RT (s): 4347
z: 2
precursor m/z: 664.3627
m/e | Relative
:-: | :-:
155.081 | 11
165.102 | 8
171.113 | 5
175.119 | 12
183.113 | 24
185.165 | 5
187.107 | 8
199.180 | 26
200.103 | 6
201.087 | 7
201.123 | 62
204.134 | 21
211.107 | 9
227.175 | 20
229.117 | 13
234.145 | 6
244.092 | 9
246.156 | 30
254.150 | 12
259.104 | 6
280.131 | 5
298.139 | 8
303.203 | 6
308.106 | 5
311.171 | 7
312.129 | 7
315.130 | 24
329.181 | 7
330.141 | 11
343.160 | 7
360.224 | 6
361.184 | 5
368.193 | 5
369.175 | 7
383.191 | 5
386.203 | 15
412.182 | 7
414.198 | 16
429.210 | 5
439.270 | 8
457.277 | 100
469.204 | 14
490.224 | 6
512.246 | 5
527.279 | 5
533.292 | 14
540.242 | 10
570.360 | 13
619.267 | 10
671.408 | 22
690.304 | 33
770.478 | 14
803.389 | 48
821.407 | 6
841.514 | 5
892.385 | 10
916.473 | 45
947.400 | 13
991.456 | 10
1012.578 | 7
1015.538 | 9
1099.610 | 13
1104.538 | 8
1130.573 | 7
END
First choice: EVSGGGAVTLPGVGK
Estimated confidence: confident, 99%
Formula: C57H98N16O20 | Precursor error: -2.6 ppm | Bond coverage: 10 of 14 | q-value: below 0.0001 | Taxon: Ruegeria pomeroyi | Order not shown by the fragments: E1-V2, G14-K15
Fragment matches: 187.107 y2-NH3, 201.123 a2, 204.134 y2, 211.107 b2-H2O, 229.117 b2, 254.150 internal PGV, 259.104 internal SGGG, 298.139 b3-H2O, 303.203 y3, 311.171 internal PGVG, 329.181 internal GAVT, 360.224 y4, 412.182 b5-H2O, 457.277 y5, 469.204 b6-H2O, 540.242 b7-H2O, 570.360 y6, 671.408 y7, 770.478 y8, 841.514 y9, 1012.578 y12, 1099.610 y13
Likely interfering peptide: AGADVILAEEDAR (2+), giving 175.119 y1, 200.103 b3, 246.156 y2, 315.130 b4, 361.184 y3, 414.198 b5, 490.224 y4, 527.279 b6, 619.267 y5, 690.304 y6, 803.389 y7, 916.473 y8, 1015.538 y9, 1130.573 y10

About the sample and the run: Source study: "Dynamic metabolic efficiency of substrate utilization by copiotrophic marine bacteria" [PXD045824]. The study covers Alteromonas macleodii and Ruegeria pomeroyi DSS-3. Sample details: strain: DSS-3; material: cells; medium: acetate. Proteins were subjected to digestion with trypsin. Instrument for these spectra: Orbitrap Fusion.